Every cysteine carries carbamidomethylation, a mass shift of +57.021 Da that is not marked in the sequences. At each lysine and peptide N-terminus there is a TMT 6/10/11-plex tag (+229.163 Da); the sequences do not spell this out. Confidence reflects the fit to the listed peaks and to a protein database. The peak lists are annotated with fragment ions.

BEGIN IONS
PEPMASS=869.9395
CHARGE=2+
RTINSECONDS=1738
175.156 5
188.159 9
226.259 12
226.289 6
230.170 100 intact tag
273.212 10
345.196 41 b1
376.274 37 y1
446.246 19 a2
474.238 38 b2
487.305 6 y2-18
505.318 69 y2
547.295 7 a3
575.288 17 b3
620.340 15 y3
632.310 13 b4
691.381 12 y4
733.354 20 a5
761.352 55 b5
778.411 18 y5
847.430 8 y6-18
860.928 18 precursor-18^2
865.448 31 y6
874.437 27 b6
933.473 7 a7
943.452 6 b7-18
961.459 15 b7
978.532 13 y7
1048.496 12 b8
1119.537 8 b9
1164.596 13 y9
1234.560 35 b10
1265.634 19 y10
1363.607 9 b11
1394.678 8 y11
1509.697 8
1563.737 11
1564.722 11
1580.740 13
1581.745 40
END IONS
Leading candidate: DETGELSSADEK
P(correct): 0.99
Lower-ranked matches: none in contention
Modifications: only the fixed ones | Calculated mass: 1737.8674 Da | Backbone bonds with an ion: 11 of 11 | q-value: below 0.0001 | From protein: Regulator of nonsense transcripts 1 (UPF1, Q92900) | Order not fixed by the main ion series: none

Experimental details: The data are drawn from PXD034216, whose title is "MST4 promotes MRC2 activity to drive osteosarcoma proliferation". Species: Homo sapiens. Conditions of this sample: strain: SaOS-2; material: osteosarcoma cells; tmt mix: MST4 overexpression and empty vector control, three replicates each. The digesting enzyme was trypsin. Precursors were fragmented using HCD; instrument: Orbitrap Fusion.